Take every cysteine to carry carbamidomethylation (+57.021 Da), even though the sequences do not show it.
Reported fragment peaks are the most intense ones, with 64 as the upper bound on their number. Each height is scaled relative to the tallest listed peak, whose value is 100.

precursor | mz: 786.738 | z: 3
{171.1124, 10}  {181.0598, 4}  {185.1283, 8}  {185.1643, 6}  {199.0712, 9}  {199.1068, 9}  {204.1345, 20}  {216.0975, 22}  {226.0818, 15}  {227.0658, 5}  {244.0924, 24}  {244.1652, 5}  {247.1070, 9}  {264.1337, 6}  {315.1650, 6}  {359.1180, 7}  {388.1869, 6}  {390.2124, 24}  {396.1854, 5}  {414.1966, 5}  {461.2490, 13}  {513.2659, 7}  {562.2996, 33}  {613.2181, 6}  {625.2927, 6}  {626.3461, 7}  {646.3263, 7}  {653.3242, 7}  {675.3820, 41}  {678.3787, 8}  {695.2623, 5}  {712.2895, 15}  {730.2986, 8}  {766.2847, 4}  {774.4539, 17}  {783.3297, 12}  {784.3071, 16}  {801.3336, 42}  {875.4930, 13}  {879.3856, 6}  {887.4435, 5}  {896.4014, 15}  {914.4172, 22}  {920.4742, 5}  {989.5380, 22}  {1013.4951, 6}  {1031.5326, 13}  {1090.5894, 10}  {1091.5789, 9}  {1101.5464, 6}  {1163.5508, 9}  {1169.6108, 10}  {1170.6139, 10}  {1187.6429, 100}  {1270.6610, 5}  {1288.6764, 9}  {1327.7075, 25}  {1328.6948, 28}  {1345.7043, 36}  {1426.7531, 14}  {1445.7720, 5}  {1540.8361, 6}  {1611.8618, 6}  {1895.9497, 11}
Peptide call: NEDGAGSVALVGTPTNTVITAWGK, 99%
Mods: none
Elemental formula: C102H164N28O36
Calculated mass: 2357.1863 Da
Share of listed intensity explained: 81%
Bond coverage: 17 of 23
Protein's organism: Sordaria macrospora
Precursor neutral mass: 2357.192 Da
Order not fixed by the main ion series: N1-E2, G4-V8, G23-K24
Ions assigned: 171.1124 [int VA] | 185.1283 [int AL] | 199.1068 [int TP] | 204.1345 [y2] | 216.0975 [a2] | 226.0818 [b2-H2O] | 227.0658 [b2-NH3] | 244.0924 [b2] | 315.1650 [int NTV] | 359.1180 [b3] | 390.2124 [y3] | 414.1966 [int TPTN] | 461.2490 [y4] | 513.2659 [int PTNTV] | 562.2996 [y5] | 613.2181 [b7-H2O] | 626.3461 [int PTNTVI] | 675.3820 [y6] | 712.2895 [b8-H2O] | 730.2986 [b8] | 774.4539 [y7] | 783.3297 [b9-H2O] | 784.3071 [b9-NH3] | 801.3336 [b9] | 875.4930 [y8] | 896.4014 [b10-H2O] | 914.4172 [b10] | 989.5380 [y9] | 1013.4951 [b11] | 1090.5894 [y10] | 1170.6139 [y11-NH3] | 1187.6429 [y11] | 1270.6610 [y12-H2O] | 1288.6764 [y12] | 1327.7075 [y13-H2O] | 1328.6948 [y13-NH3] | 1345.7043 [y13] | 1426.7531 [y14-H2O] | 1540.8361 [y15-NH3] | 1611.8618 [y16-NH3]

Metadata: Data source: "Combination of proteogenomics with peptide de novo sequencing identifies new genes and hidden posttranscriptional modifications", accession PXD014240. The sample under study is from Sordaria macrospora. Sample conditions: strain: R19027 (wild type); genotype: wild type; genome: PRJNA391581; material: mycelium; time: 7 days; medium: BMM liquid medium; method: trypsin digestion, pH 8. Protease: trypsin.